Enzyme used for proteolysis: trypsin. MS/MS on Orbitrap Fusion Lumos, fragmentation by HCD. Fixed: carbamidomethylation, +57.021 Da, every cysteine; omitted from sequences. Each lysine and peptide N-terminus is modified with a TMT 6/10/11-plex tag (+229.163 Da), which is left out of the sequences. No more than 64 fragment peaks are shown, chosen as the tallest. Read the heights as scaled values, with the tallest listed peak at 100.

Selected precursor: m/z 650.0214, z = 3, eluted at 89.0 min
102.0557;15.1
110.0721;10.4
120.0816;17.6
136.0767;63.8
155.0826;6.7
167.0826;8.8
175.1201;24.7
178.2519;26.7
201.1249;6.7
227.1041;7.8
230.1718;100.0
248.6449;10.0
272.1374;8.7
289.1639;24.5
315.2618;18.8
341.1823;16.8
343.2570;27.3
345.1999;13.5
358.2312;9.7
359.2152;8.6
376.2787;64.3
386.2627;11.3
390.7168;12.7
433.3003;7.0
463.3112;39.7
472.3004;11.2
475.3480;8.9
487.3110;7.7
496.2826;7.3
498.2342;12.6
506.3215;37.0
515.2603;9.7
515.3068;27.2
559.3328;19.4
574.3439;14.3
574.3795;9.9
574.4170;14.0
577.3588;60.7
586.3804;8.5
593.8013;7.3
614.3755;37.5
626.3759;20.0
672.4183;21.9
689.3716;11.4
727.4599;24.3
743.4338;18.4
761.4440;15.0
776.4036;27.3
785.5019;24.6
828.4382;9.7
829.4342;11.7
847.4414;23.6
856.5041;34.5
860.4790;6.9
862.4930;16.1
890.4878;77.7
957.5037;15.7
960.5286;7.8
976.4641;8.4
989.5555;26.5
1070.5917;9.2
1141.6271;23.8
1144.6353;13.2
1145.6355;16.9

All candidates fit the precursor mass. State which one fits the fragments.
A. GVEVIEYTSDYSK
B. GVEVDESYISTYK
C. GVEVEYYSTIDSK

A
For the b and y ions, the match counts are 9 for A, 4 for B and 5 for C.

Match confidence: very strong
Fragment ions: 230.1718 is cleaved tag; 376.2787 is y1; 136.0767 is Imm-Y; 463.3112 is y2; 614.3755 is b4; 856.5041 is b6; 515.3068 is b3; 727.4599 is b5; 626.3759 is y3; 102.0557 is Imm-E; 386.2627 is b2; 828.4382 is y5; 586.3804 is a4; 487.3110 is a3